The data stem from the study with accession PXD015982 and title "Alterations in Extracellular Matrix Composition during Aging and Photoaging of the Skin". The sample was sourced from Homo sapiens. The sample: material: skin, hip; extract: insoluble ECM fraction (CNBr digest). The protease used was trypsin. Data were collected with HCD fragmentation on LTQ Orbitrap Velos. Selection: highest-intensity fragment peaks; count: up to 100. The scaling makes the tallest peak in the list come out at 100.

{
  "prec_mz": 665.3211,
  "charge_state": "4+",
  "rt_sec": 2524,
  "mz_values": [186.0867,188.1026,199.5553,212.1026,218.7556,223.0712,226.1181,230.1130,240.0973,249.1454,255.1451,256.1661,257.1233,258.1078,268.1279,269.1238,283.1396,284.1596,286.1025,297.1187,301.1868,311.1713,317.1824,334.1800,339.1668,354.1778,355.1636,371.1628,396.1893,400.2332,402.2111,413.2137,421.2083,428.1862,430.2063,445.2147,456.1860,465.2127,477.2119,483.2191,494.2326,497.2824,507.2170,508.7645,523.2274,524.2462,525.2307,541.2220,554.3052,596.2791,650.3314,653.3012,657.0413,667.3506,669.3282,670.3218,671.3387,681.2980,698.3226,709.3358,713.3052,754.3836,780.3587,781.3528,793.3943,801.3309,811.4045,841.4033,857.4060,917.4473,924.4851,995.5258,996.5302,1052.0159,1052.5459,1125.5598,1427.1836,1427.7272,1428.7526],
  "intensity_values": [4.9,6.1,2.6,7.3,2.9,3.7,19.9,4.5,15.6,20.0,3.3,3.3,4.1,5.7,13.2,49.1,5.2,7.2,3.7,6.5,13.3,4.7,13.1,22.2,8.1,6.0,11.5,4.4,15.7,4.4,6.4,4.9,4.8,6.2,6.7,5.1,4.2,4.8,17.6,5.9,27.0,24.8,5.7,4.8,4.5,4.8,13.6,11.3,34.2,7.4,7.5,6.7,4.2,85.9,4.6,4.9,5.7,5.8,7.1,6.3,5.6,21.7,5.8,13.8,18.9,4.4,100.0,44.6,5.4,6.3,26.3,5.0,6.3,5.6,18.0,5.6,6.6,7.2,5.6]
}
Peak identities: int GQ (186.0867) | int NP (212.1026) | int PGA (226.1181) | int P[+15.9949]GS-H2O (240.0973) | y5++ (249.1454) | y2-NH3+ (255.1451) | int QQ (257.1233) | int P[+15.9949]GS (258.1078) | int P[+15.9949]GP (268.1279) | int PGN (269.1238) | int GPAG (283.1396) | y7++ (334.1800) | int PGAP[+15.9949] (339.1668) | int PAGQ (354.1778) | int SP[+15.9949]GP (355.1636) | int PGAP[+15.9949]G (396.1893) | y4+ (400.2332) | b5-NH3+ (456.1860) | int PGAP[+15.9949]GS (483.2191) | int PGNPGA (494.2326) | y5+ (497.2824) | int P[+15.9949]GPAGQ (524.2462) | int P[+15.9949]GSP[+15.9949]GP (525.2307) | y6+ (554.3052) | y7-NH3+ (650.3314) | y7+ (667.3506) | b8-NH3+ (681.2980) | b8+ (698.3226) | y8+ (754.3836) | y9-H2O+ (793.3943) | y9+ (811.4045) | y10+ (924.4851) | y11+ (995.5258) | y12+ (1052.5459)
Proposed peptide: GFPGNPGAP[+15.9949]GSP[+15.9949]GPAGQQGAIGSP[+15.9949]GPAGPR (30%); another sequence or form (70%)
Precursor neutral mass: 2657.255 Da